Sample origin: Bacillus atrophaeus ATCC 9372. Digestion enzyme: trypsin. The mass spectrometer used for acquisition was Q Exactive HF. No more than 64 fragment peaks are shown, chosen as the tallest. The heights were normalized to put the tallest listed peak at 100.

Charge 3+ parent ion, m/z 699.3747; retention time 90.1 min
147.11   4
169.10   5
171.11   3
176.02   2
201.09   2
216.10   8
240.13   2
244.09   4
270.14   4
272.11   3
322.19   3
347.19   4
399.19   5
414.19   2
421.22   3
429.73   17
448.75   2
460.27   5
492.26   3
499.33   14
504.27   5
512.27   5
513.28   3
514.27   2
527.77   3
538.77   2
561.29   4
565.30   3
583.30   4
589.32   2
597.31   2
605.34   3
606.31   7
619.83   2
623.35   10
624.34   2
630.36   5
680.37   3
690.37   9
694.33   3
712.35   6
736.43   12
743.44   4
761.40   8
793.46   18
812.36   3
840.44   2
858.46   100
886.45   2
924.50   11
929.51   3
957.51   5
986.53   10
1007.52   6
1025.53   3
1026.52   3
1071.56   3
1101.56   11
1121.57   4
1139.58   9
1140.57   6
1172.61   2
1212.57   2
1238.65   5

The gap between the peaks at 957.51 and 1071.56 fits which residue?
Delta = 114.05; match: asparagine (N) (residue mass 114.04).

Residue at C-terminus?
Lysine, i.e. K.

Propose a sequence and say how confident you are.
IAHSTLLGMTNVPATELAEK, secure

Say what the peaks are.
m/z 147.11: y1
m/z 347.19: y3
m/z 460.27: y4
m/z 589.32: y5
m/z 690.37: y6
m/z 761.40: y7
m/z 858.46: y8
m/z 429.73: y8++
m/z 957.51: y9
m/z 1071.56: y10
m/z 1172.61: y11
m/z 322.19: b3
m/z 623.35: b6
m/z 736.43: b7
m/z 793.46: b8
m/z 924.50: b9
m/z 1025.53: b10
m/z 513.28: b10++
m/z 1139.58: b11
m/z 1238.65: b12
m/z 619.83: b12++
m/z 840.44: y8-H2O
m/z 421.22: y8-NH3++
m/z 527.77: y10-NH3++
m/z 492.26: b5-H2O
m/z 605.34: b6-H2O
m/z 1007.52: b10-H2O
m/z 504.27: b10-H2O++
m/z 1121.57: b11-H2O
m/z 561.29: b11-H2O++
m/z 169.10: int PA
m/z 201.09: int AE
m/z 216.10: int TN
m/z 270.14: int PAT
m/z 399.19: int PATE
Apparently also in the isolation window: GLQDGADIMPAAIK (2+, m/z 700.37): b2 171.11, b4 414.19, y5 499.33, y7 743.44, y9 929.51, y10 986.53, y11 1101.56